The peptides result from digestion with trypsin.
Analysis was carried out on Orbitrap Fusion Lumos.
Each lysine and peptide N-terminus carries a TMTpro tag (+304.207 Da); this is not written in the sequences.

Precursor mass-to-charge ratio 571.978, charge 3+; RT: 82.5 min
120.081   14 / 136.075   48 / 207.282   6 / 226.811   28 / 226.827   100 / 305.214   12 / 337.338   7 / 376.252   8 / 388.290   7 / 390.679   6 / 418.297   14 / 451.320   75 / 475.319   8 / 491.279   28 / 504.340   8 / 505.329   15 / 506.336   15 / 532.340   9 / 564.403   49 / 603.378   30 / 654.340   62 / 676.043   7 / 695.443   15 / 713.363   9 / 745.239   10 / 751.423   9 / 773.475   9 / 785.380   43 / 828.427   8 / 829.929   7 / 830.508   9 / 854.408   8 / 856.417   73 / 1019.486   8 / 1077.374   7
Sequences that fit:
#1 ADYMAYMLK (very high, 99%)
Formula: C66[13C]14H126N12[15N]4O20S2; Theoretical neutral mass: 1712.9127 Da; Matched intensity: 56%; Cleavages seen: 8 of 8; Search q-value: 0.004; Specificity: one end was not made by the enzyme
Fragment ions:
451.320  y1
856.417  b5
654.340  b3
564.403  y2
136.075  imm(Y)
785.380  b4
491.279  b2
695.443  y3
305.214  intact tag
828.427  a5
1019.486  b6
376.252  b1